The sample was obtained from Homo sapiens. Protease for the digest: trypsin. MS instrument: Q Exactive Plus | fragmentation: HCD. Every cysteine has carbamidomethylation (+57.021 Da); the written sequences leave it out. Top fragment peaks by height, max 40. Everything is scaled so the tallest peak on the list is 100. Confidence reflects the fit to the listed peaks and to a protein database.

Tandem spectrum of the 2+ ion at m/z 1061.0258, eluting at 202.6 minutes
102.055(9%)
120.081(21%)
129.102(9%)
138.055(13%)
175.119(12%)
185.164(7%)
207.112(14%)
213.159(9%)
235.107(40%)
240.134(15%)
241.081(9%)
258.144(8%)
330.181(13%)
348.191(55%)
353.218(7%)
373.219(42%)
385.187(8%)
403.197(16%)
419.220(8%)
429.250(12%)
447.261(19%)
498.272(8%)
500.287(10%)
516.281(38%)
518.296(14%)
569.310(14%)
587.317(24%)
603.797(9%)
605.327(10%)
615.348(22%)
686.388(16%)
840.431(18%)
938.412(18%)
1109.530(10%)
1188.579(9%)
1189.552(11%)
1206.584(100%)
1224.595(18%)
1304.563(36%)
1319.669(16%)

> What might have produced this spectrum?
SFLVASVLPGPDGNINS(+79.97)PTR (prob. 99%)

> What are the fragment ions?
{"imm(F)": 120.081, "y1": 175.119, "internal LV-28": 185.164, "a2": 207.112, "internal LV": 213.159, "b2": 235.107, "internal VAS-18": 240.134, "internal VAS": 258.144, "b3-18": 330.181, "b3": 348.191, "y3": 373.219, "b4-18": 429.250, "b4": 447.261, "b5-18": 500.287, "b5": 518.296, "b6-18": 587.317, "y12-98^2": 603.797, "b6": 605.327, "b7-18": 686.388, "y8-98": 840.431, "y8": 938.412, "y11-98": 1109.530, "y12-98": 1206.584, "y12": 1304.563, "y13-98": 1319.669}

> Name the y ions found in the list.
y1, y3, y8 and y12.

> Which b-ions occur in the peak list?
b2, b3, b4, b5 and b6.

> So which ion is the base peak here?
m/z 1206.584, ion y12-98, the last 12 residues (PGPDGNINSPTR), charge 1+ after loss of phosphoric acid.